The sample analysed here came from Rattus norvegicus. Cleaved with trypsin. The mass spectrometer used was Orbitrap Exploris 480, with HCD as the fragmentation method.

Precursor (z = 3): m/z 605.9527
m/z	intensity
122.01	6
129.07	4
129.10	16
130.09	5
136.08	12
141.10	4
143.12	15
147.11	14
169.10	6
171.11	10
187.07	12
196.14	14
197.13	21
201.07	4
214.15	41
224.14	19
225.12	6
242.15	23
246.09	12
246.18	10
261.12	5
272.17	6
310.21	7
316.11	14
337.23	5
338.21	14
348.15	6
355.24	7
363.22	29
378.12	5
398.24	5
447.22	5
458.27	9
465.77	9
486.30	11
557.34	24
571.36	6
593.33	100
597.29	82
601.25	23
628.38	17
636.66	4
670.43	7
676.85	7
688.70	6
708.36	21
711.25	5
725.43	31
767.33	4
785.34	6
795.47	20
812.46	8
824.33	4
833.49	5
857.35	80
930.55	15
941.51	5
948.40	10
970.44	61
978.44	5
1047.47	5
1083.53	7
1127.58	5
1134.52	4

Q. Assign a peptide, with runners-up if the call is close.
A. GLC(+45.99)SGPGAGEESPAATLPR
Probability: 99%

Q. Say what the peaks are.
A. y2 at 272.17 | y4 at 486.30 | y5 at 557.34 | y6 at 628.38 | y7 at 725.43 | y7^2 at 363.22 | y8 at 812.46 | y9 at 941.51 | y11 at 1127.58 | y14^2 at 676.85 | b2 at 171.11 | a2 at 143.12
Looks chimeric with: QLIC(+45.99)DPSYVK, 2+, precursor 606.29. Ions: y1 at 147.11 | b2 at 242.15 | y2 at 246.18 | b3 at 355.24 | y5 at 593.33 | y6 at 708.36 | y7 at 857.35 | y8 at 970.44